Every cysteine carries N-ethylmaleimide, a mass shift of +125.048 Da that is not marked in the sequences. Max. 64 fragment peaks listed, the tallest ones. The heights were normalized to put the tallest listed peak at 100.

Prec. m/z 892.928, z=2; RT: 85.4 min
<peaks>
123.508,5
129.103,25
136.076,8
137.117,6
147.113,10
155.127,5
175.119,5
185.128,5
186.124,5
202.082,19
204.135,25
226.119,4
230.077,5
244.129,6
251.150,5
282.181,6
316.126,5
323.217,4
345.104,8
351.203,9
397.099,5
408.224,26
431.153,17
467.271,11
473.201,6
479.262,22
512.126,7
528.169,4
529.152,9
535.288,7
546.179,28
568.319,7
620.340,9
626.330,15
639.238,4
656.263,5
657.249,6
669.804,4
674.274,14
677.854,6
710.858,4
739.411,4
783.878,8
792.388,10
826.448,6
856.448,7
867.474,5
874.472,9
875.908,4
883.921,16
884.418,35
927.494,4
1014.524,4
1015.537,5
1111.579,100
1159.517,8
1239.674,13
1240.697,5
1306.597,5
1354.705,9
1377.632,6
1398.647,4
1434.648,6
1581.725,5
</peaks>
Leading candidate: SNNDDKPSTSLFAGFGK - 0.99
Modifications: none | Elemental formula: C77H117N21O28 | Cleavages seen: 15 of 16 | Source protein: Nuclear pore complex protein Nup50 (Nup50, Q7K0D8) | Position in protein: 384-400
Fragment ions:
| m/z | ion |
|---|---|
| 147.113 | y1 +K |
| 204.135 | y2 +G |
| 351.203 | y3 +F |
| 408.224 | y4 +G |
| 479.262 | y5 +A |
| 626.330 | y6 +F |
| 739.411 | y7 +L |
| 826.448 | y8 +S |
| 927.494 | y9 +T |
| 1014.524 | y10 +S |
| 1111.579 | y11 +P |
| 1239.674 | y12 +K |
| 620.340 | y12 2+ |
| 1354.705 | y13 +D |
| 677.854 | y13 2+ |
| 792.388 | y15 2+ +ND |
| 202.082 | b2 +SN |
| 316.126 | b3 +N |
| 431.153 | b4 +D |
| 546.179 | b5 +D |
| 674.274 | b6 +K |
| 1159.517 | b11 |
| 1306.597 | b12 +F |
| 1377.632 | b13 +A |
| 1434.648 | b14 +G |
| 1581.725 | b15 +F |
| 129.103 | y1-H2O |
| 186.124 | y2-H2O |
| 783.878 | y15-NH3 2+ |
| 528.169 | b5-H2O |
| 529.152 | b5-NH3 |
| 656.263 | b6-H2O |
| 657.249 | b6-NH3 |
| 883.921 | parent-H2O 2+ |
| 884.418 | parent-NH3 2+ |
| 230.077 | internal ND |
| 244.129 | internal DK |
| 345.104 | internal NDD |
| 473.201 | internal NDDK |

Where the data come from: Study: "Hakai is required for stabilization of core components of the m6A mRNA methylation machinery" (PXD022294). This sample is of Drosophila melanogaster origin. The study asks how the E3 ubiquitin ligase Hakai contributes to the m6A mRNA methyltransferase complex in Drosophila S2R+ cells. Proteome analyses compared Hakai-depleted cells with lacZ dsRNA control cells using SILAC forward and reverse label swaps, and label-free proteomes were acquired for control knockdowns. The enzyme used for digestion was trypsin. The instrument was Q Exactive Plus, and the fragmentation method was HCD.